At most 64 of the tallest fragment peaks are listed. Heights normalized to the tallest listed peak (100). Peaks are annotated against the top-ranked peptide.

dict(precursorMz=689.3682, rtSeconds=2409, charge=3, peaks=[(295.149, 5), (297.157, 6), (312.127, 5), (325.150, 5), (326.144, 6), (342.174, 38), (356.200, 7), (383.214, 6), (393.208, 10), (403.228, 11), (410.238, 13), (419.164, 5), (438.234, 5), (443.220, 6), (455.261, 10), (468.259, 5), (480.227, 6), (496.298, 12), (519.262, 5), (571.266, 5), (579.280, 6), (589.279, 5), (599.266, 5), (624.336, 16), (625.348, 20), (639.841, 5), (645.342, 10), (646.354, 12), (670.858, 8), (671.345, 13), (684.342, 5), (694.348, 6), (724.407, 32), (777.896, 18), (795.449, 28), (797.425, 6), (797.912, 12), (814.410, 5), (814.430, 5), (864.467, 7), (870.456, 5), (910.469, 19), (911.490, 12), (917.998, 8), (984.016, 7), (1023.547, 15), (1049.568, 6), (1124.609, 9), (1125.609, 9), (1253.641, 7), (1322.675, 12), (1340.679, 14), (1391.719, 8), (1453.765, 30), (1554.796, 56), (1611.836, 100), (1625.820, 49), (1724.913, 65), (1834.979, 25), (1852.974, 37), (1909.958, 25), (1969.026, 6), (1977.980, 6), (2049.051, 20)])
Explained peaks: 295.149 is y2-NH3 | 325.150 is b3-NH3 | 342.174 is b3 | 383.214 is y3 | 438.234 is b4-NH3 | 455.261 is b4 | 496.298 is y4 | 625.348 is y5 | 724.407 is y6 | 777.896 is y14++ | 795.449 is y7 | 797.425 is y15-H2O++ | 797.912 is y15-NH3++ | 910.469 is y8 | 917.998 is y17-H2O++ | 984.016 is y18++ | 1023.547 is y9 | 1124.609 is y10 | 1125.609 is y10 M+1 | 1253.641 is y11 | 1322.675 is y12-H2O | 1340.679 is y12 | 1453.765 is y13 | 1554.796 is y14 | 1611.836 is y15 | 1724.913 is y16 | 1834.979 is y17-H2O | 1852.974 is y17
Interpretation: VNQIGTLSETIDAVELAHR (99%)
Modified residues: none | Molecular formula: C88H148N26O31 | Calculated monoisotopic mass: 2065.0804 Da | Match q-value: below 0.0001 | Protein: Enolase (eno, B8GW68) | Position in protein: 338-356 | Species: Caulobacter vibrioides

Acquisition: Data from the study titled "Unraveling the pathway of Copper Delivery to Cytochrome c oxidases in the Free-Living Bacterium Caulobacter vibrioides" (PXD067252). Derived from Caulobacter vibrioides NA1000. Recorded for this sample: strain: NA1000; material: whole cells. The protease used was trypsin. The mass spectrometer used for acquisition was timsTOF Pro.